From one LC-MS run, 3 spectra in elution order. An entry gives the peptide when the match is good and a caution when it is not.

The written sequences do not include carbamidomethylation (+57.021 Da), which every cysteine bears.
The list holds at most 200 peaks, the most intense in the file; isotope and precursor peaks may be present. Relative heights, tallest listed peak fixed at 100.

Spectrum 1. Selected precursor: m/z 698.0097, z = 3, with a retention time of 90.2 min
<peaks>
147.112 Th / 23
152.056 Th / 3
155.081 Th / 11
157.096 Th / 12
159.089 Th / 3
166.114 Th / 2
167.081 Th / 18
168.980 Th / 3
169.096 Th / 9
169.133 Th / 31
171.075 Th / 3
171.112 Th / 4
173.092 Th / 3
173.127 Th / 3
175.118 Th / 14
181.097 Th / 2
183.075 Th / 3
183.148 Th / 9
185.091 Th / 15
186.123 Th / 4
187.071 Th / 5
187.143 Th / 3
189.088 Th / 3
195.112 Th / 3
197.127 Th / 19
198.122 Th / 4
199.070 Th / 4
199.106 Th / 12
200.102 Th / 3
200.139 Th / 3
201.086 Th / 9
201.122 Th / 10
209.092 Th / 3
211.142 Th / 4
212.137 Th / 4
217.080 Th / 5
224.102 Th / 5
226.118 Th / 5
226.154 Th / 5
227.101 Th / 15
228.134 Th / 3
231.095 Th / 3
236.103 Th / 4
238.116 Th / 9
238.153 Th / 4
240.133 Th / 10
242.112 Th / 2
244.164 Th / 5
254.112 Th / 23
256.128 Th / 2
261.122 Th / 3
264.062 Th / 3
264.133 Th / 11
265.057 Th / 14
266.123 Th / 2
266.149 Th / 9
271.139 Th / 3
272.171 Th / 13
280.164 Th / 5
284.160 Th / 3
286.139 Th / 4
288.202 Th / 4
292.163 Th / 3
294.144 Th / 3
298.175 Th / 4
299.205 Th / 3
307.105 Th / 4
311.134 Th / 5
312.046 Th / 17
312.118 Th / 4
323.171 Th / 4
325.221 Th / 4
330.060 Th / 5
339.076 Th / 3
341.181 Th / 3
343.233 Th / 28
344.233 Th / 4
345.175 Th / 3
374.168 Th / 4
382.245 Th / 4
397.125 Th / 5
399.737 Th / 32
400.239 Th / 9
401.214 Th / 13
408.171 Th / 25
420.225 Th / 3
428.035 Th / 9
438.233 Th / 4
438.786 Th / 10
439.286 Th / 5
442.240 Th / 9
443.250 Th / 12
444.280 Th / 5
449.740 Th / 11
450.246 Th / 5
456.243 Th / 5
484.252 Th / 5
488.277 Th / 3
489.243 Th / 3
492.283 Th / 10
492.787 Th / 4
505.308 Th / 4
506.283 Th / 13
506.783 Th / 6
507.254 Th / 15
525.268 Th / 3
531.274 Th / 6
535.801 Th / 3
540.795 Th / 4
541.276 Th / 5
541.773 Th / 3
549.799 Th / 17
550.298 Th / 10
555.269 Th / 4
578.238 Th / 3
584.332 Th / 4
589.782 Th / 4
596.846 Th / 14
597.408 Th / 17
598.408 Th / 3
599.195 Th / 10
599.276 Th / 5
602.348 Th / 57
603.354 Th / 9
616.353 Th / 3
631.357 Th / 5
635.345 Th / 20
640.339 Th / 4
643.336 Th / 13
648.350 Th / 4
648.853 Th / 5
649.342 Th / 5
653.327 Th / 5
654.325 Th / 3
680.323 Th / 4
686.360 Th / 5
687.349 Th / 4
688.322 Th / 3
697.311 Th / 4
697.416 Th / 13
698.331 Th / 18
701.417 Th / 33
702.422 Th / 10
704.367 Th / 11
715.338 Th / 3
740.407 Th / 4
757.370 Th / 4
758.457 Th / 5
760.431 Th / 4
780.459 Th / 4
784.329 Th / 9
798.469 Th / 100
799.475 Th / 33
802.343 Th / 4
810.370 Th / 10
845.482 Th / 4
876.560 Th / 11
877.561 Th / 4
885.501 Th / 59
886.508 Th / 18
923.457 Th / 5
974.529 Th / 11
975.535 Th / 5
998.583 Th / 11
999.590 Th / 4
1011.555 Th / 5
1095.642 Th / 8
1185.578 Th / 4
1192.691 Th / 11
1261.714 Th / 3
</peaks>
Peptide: S[+79.9663]PSGPVKS[+79.9663]PPLSPVGTTPVK [90%]; or SPS[+79.9663]GPVKS[+79.9663]PPLSPVGTTPVK [5%]
Stretches of unproven order: S1-P2, S3-S8, G15-T16, P18-V19
Peaks accounted for (best match): y1 (147.112), y3 (343.233), y4 (444.280), y6 (602.348), y7 (701.417), y8 (798.469), y8++ (399.737), y9 (885.501), y9++ (443.250), y10 (998.583), y11 (1095.642), y12 (1192.691), y12++ (596.846), b2 (265.057), y3-H2O (325.221), y6-H2O (584.332), y8-H2O (780.459), y13-H3PO4 (1261.714), y13-H3PO4++ (631.357), b2-H3PO4 (167.081), b3-H3PO4 (254.112), b4-H3PO4 (311.134), b6-H3PO4 (507.254), b7-H3PO4 (635.345), b8-H3PO4 (802.343), b11-H3PO4++ (555.269), int. GP (155.081), int. VG (157.096), int. PV-CO (169.133), int. TP-CO (171.112), int. LS-CO (173.127), int. TP-H2O (181.097), int. PL-CO (183.148), int. PS (185.091), int. PP (195.112), int. PV (197.127), int. TP (199.106), int. LS (201.122), int. PL (211.142), int. PSG-H2O (224.102), int. PSG (242.112), int. SPV-H2O (266.149), int. PLS-H2O (280.164), int. SPV (284.160), int. PLS (298.175), int. SGPV (341.181), int. GPVK (382.245), int. PSGPV (438.233), int. PVGTT (456.243), int. PPLSP (492.283), y3 isotope (344.233), y8++ isotope (400.239), y6 isotope (603.354), y7 isotope (702.422), y8 isotope (799.475), y9 isotope (886.508), y10 isotope (999.590)

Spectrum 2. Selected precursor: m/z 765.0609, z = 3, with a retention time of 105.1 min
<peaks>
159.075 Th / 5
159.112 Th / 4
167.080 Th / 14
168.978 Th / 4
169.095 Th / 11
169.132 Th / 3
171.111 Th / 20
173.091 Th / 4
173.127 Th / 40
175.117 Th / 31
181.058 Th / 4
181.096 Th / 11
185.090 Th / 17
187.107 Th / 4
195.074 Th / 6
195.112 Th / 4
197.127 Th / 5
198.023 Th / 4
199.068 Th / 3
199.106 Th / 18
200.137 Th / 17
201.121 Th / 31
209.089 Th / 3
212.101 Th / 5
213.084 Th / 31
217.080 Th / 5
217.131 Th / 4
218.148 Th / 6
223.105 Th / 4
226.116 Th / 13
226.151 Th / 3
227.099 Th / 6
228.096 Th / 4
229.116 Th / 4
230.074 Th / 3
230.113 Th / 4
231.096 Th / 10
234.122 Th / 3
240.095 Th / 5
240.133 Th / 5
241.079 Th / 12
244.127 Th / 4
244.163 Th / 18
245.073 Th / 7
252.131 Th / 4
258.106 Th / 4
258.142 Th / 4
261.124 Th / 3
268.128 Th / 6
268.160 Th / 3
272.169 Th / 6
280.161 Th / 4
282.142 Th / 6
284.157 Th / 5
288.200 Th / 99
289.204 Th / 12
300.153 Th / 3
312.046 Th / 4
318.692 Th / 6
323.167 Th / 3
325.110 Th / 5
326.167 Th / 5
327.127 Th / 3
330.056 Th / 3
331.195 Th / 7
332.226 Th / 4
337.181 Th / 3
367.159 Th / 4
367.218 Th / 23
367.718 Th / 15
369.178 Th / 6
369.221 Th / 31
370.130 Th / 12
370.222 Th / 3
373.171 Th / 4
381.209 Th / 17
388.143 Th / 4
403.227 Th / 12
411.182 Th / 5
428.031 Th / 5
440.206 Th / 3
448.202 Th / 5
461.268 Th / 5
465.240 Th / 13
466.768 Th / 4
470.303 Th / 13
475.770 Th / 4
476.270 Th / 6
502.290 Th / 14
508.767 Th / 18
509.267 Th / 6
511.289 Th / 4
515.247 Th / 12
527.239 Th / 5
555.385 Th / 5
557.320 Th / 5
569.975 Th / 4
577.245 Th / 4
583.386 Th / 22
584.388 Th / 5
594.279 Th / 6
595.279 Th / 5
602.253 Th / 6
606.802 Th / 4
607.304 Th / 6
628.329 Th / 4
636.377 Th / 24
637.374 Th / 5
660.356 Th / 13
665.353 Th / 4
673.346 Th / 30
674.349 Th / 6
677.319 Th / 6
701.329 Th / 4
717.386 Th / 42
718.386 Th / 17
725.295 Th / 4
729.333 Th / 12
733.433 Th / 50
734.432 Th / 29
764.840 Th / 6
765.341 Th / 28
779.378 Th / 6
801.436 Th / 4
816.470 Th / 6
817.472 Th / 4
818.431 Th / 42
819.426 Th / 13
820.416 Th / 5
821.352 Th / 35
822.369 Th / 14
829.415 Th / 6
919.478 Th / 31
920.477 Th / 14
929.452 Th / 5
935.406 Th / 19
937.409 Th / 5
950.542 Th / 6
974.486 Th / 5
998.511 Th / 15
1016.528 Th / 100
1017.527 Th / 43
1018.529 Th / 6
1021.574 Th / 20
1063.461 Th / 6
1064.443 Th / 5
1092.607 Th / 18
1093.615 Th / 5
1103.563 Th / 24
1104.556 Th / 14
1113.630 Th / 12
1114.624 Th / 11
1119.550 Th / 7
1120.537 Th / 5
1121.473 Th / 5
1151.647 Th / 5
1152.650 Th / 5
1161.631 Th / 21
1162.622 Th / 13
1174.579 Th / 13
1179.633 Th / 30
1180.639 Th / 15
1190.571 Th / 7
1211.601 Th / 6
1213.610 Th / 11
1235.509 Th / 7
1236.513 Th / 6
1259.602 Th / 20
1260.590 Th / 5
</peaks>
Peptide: TVIRLPS[+79.9663]GSGAASPTTGSAVDIR [45%]; or TVIRLPSGS[+79.9663]GAASPTTGSAVDIR [45%]
Peaks accounted for (best match): y1 (175.117), y2 (288.200), y3 (403.227), y4 (502.290), y6 (660.356), y7 (717.386), y8 (818.431), y9 (919.478), y10 (1016.528), y10++ (508.767), y11 (1103.563), y12 (1174.579), b2 (201.121), b4 (470.303), b5 (583.386), b11 (1119.550), b12 (1190.571), y10-H2O (998.511), b7-H2O (829.415), b10-H3PO4 (950.542), b10-H3PO4++ (475.770), b11-H3PO4 (1021.574), b11-H3PO4++ (511.289), b12-H3PO4 (1092.607), b13-H3PO4 (1179.633), b13-H2O (1259.602), b13-NH3 (1260.590), a2 (173.127), int. AS (159.075), int. SP-H2O (167.080), int. AV (171.111), int. PT-H2O (181.096), int. SP (185.090), int. PT (199.106), int. AAS-H2O (212.101), int. DI (229.116), int. AAS (230.113), int. SAV-H2O (240.133), int. SAV (258.142), int. PTT-H2O (282.142), int. PTT (300.153), int. SAVD (373.171), y2 isotope (289.204), y10++ isotope (509.267), b5 isotope (584.388), y7 isotope (718.386), y9 isotope (920.477), y10 isotope (1017.527), y10 2nd isotope (1018.529), b12-H3PO4 isotope (1093.615), b13-H3PO4 isotope (1180.639)

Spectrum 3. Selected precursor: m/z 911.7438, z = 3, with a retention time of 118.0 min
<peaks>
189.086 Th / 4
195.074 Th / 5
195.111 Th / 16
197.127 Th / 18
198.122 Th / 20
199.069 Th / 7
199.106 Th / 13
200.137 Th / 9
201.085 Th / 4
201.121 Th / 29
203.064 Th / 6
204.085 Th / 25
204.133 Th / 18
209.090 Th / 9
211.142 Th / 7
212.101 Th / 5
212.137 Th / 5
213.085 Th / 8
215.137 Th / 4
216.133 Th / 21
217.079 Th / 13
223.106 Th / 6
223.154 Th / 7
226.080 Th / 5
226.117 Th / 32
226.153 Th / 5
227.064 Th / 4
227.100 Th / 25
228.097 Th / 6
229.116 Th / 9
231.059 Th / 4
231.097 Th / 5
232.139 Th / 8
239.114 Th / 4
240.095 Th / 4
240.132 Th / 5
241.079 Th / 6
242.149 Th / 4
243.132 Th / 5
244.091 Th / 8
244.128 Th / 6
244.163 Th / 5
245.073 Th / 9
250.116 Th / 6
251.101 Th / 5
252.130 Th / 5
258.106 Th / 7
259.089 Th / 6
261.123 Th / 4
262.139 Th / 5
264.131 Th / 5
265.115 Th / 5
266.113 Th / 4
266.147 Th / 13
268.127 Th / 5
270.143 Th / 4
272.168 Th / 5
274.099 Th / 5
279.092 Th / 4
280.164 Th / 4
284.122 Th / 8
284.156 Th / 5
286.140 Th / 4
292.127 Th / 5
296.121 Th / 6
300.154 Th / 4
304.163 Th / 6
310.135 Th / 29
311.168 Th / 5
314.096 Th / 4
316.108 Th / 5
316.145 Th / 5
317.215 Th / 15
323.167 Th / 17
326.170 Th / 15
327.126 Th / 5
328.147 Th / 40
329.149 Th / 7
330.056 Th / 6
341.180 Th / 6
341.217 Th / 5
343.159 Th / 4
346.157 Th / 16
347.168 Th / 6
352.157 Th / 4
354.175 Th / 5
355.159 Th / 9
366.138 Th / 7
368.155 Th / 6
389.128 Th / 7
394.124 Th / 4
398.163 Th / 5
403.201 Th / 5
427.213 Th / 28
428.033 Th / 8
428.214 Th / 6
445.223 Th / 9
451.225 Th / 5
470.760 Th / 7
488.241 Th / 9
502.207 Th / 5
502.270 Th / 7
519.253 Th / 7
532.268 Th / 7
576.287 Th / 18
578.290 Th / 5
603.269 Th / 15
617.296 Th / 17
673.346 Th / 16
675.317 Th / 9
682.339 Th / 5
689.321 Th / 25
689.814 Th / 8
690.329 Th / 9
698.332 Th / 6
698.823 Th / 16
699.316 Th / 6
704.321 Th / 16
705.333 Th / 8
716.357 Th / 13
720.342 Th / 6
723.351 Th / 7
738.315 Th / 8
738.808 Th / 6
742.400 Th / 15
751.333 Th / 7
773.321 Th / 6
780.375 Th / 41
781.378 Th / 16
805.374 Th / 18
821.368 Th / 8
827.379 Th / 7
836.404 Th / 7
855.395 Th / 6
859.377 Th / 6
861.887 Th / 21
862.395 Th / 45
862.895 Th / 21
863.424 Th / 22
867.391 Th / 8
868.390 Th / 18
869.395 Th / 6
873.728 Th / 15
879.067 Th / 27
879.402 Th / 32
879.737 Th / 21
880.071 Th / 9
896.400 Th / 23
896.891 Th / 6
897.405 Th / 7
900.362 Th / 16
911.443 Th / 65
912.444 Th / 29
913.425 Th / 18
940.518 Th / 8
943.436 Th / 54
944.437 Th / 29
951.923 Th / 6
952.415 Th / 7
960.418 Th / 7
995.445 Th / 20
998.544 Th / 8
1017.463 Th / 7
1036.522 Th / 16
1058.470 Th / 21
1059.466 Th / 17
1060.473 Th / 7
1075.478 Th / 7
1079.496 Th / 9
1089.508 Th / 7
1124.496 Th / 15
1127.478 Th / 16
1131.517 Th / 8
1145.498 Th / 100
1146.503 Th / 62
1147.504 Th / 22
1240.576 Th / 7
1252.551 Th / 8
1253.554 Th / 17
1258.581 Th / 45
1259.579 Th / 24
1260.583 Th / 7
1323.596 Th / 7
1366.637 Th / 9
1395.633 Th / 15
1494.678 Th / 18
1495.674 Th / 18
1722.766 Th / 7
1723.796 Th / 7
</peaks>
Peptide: ASSKNDLQS[+79.9663]PTEHISDYGFGGVMGR [90%]
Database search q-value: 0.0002; Stretches of unproven order: A1-N5, Q8-S9, P10-E12, G20-M23, G24-R25
Peaks accounted for: y2 (232.139), y6 (576.287), y7 (723.351), y8 (780.375), y9 (943.436), y10 (1058.470), y11 (1145.498), y12 (1258.581), y13 (1395.633), y13++ (698.332), y16 (1722.766), y16++ (861.887), b5 (488.241), b6 (603.269), b7 (716.357), b13++ (738.315), y3-NH3 (346.157), y4-NH3 (445.223), y11-H2O (1127.478), y17-H3PO4++ (896.400), y18-H3PO4++ (960.418), y21-H3PO4++ (1131.517), b3-H2O (228.097), b8-NH3 (827.379), b9-H3PO4 (913.425), b12-H3PO4 (1240.576), b13-H3PO4++ (689.321), precursor-H3PO4+++ (879.067), int. PTE-H2O (310.135), int. ISD (316.145), int. PTE (328.147), int. NDL (343.159), int. TEH (368.155), int. PTEHI (578.290), int. PTE isotope (329.149), y8 isotope (781.378), precursor-H3PO4+++ isotope (879.402), precursor-H3PO4+++ 2nd isotope (879.737), precursor-H3PO4+++ 3rd isotope (880.071), y9 isotope (944.437), y10 isotope (1059.466), y10 2nd isotope (1060.473), y11 isotope (1146.503), y11 2nd isotope (1147.504), y12 isotope (1259.579), y12 2nd isotope (1260.583)

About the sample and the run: Species listed for the study: Macaca mulatta and Rattus norvegicus. Protease: trypsin. Recorded on Q Exactive.